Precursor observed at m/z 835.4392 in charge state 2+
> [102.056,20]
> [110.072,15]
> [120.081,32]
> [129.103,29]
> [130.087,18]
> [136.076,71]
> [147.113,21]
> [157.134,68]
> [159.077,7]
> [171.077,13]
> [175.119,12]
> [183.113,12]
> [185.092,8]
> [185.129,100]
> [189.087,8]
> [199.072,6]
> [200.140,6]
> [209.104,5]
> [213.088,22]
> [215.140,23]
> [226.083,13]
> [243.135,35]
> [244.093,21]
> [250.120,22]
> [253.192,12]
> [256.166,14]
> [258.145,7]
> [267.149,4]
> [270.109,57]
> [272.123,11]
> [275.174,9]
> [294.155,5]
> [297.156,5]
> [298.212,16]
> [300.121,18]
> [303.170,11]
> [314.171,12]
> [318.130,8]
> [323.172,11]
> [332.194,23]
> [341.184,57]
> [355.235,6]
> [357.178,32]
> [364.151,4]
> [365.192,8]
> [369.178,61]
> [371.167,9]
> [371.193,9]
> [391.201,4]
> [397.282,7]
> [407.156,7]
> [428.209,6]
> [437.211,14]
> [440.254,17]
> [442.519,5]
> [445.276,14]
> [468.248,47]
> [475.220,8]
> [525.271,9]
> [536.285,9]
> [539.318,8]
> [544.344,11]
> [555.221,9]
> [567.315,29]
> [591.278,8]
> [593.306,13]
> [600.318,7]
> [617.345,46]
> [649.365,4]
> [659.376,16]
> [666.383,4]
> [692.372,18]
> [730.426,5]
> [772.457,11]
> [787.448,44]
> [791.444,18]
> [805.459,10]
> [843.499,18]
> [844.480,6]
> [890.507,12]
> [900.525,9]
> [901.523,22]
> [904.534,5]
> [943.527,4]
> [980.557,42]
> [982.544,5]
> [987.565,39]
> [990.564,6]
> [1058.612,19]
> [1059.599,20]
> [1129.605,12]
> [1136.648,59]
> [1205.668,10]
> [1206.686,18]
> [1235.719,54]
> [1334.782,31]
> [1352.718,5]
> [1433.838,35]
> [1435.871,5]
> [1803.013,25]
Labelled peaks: immonium E = 102.06, immonium F = 120.08, b2-H2O+ = 171.08, y1+ = 175.12, b2+ = 189.09, b3-H2O+ = 300.12, b3+ = 318.13, y5-NH3+ = 600.32, y5+ = 617.35, y6+ = 730.43, y7+ = 787.45, y8+ = 900.53, y9+ = 987.57, y10+ = 1058.61, y11+ = 1205.67
Candidates:
1. TSEFFASLGIPMTLR	90%
PTMs: none
Calculated mass: 1668.8545 Da
Mass error: +5.6 ppm
Explained intensity: 16%
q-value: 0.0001
Protein: Alcohol dehydrogenase iron-type/glycerol dehydrogenase GldA domain-containing protein (HMPREF9195_02382, A0AA87TDX6)
Measured neutral mass: 1668.864 Da
Order not shown by the fragments: T1-S2, P11-L14

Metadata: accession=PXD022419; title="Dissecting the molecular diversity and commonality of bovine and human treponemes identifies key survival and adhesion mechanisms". Recorded for this sample: organism: Treponema sp. T19; material: cell pellet. Digestion enzyme: trypsin. Instrument of acquisition: Q Exactive.